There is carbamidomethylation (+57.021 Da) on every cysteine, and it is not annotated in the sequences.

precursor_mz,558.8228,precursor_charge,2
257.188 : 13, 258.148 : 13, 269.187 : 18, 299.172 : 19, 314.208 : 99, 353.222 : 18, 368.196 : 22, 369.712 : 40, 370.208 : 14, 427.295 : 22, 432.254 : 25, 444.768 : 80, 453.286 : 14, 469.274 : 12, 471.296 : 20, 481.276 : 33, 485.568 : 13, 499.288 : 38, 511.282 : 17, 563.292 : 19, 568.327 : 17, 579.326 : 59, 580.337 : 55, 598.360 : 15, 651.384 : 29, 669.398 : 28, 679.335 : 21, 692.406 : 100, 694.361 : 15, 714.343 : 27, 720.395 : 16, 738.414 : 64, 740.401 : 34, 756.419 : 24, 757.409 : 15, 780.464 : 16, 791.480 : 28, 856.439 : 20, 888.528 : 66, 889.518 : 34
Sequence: DIPVIFISGR (prob. 99%)
Modified residues: none
Error: -2.5 ppm
Explained intensity: 30%
Cleavages seen: 5 of 9
Source protein: Response regulator (MXAN_4645, Q1D3G2)
Organism: Myxococcus xanthus
Neutral mass: 1115.631 Da
Order not shown by the fragments: D1-I2, I7-R10
Explained peaks: y4 432.254 | y8(2+) 444.768 | y5 579.326 | y6 692.406 | b7-H2O 780.464 | y7 791.480 | y8 888.528

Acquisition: The origin of the sample is Myxococcus xanthus DK 1622. Proteins were proteolysed with trypsin. MS/MS on Orbitrap Exploris 480, fragmentation by HCD.